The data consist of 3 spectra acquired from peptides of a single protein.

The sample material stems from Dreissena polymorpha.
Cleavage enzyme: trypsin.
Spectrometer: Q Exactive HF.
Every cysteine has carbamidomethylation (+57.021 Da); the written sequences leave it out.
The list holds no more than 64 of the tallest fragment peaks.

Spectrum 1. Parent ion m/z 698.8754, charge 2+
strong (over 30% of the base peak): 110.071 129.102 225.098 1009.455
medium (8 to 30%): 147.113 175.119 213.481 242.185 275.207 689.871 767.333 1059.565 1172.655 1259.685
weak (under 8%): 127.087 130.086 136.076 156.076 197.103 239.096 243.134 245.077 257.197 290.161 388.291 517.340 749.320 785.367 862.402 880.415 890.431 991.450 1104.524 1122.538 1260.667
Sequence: HSLGNEEIEIKK [high, 99%]
Interpreted peaks:
- y1 +K, 147.113
- y2 +K, 275.207
- y3 +I, 388.291
- y4 +E, 517.340
- y9, 1059.565
- y10 +L, 1172.655
- y11 +S, 1259.685
- b2 +HS, 225.098
- b7, 767.333
- b8 +I, 880.415
- b9 +E, 1009.455
- b10 +I, 1122.538
- y1-H2O, 129.102
- y1-NH3, 130.086
- y2-H2O, 257.197
- b7-H2O, 749.320
- b8-H2O, 862.402
- b9-H2O, 991.450
- b10-H2O, 1104.524
- a2, 197.103
- precursor-H2O++, 689.871
- int. IK, 242.185
- int. EI, 243.134
- H immonium, 110.071

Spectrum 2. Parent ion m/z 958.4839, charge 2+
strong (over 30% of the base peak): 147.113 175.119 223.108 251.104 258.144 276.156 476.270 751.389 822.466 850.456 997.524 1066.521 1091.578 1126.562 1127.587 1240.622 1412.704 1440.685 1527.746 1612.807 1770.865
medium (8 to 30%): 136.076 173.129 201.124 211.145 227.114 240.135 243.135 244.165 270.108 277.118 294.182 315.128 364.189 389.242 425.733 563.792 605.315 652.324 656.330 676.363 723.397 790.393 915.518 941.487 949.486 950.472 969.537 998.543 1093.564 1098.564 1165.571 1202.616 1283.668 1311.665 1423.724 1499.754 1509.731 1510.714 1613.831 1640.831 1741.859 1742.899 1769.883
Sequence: SRGFGFVVFENAESLEK [high, 99%]
Interpreted peaks:
- y1 +K, 147.113
- y2 +E, 276.156
- y3 +L, 389.242
- y4 +S, 476.270
- y5 +E, 605.315
- y6 +A, 676.363
- y7 +N, 790.393
- y9 +FE, 1066.521
- y10 +V, 1165.571
- b6, 652.324
- b7 +V, 751.389
- b8 +V, 850.456
- b8++, 425.733
- b9 +F, 997.524
- b10 +E, 1126.562
- b10++, 563.792
- b11 +N, 1240.622
- b12 +A, 1311.665
- b12++, 656.330
- b13 +E, 1440.685
- b14 +S, 1527.746
- b15 +L, 1640.831
- b16 +E, 1769.883
- y2-H2O, 258.144
- b2-NH3, 227.114
- b14-H2O, 1509.731
- b14-NH3, 1510.714
- a7, 723.397
- a8, 822.466
- a9, 969.537
- a13, 1412.704
- a15, 1612.807
- a16, 1741.859
- precursor-H2O++, 949.486
- int. SL-CO, 173.129
- int. SL, 201.124
- int. LE, 243.135
- int. FE, 277.118
- int. ENA, 315.128

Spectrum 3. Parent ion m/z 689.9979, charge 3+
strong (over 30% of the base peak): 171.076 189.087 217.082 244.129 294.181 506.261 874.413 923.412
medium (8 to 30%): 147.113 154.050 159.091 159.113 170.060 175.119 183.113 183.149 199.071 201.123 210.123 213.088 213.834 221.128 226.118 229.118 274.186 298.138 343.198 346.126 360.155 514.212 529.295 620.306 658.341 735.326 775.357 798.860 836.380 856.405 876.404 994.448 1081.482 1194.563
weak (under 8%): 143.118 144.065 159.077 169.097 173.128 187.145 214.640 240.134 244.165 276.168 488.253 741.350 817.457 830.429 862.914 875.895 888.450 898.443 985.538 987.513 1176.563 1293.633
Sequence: SEESVDKVLSASTDNPDFK [high, 99%]
Interpreted peaks:
- y1 +K, 147.113
- y2 +F, 294.181
- y4 +PD, 506.261
- y5 +N, 620.306
- y6 +D, 735.326
- y7 +T, 836.380
- y8 +S, 923.412
- y9 +A, 994.448
- y10 +S, 1081.482
- y11 +L, 1194.563
- y12 +V, 1293.633
- b2 +SE, 217.082
- b3 +E, 346.126
- b8, 874.413
- y4-H2O, 488.253
- y11-H2O, 1176.563
- b2-H2O, 199.071
- b5-H2O, 514.212
- b8-H2O, 856.405
- a2, 189.087
- int. SA, 159.077
- int. LS-CO, 173.128
- int. LS-H2O, 183.113
- int. LS, 201.123
- int. PD, 213.088
- int. DK, 244.129
- int. VDK, 343.198
- int. PDF, 360.155

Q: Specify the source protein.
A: RRM domain-containing protein (DPMN_181670, A0A9D4DFQ5).

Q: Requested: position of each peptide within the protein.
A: SRGFGFVVFENAESLEK (66-82), SEESVDKVLSASTDNPDFK (164-182), HSLGNEEIEIKK (183-194).

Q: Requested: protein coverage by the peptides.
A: The coverage comes to 48 of 333 residues, or 14%.